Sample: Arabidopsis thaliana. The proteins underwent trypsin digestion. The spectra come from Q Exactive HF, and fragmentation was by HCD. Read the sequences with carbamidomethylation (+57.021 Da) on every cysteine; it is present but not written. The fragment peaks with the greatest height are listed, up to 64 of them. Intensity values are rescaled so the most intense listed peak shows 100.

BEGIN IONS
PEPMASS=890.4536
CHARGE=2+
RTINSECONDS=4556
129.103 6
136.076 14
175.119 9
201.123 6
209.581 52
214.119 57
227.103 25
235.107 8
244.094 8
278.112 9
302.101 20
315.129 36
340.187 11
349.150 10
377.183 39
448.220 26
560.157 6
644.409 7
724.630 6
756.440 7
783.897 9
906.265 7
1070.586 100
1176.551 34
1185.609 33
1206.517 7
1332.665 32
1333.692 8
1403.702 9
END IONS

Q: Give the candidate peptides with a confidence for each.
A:
#1 VNYAFDPVDDDKIIR (high)

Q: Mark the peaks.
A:
m/z 136.076: imm Y
m/z 175.119: y1
m/z 214.119: b2
m/z 235.107: internal YA
m/z 278.112: internal NY
m/z 349.150: internal NYA
m/z 377.183: b3
m/z 448.220: b4
m/z 644.409: y5
m/z 783.897: y13^2
m/z 1070.586: y9
m/z 1185.609: y10

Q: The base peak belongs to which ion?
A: The signal at m/z 1070.586 is annotated y9: the last 9 residues (PVDDDKIIR), charge 1+.

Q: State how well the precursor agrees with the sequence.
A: The calculated value is m/z 890.4492, and the resulting error is +4.9 ppm.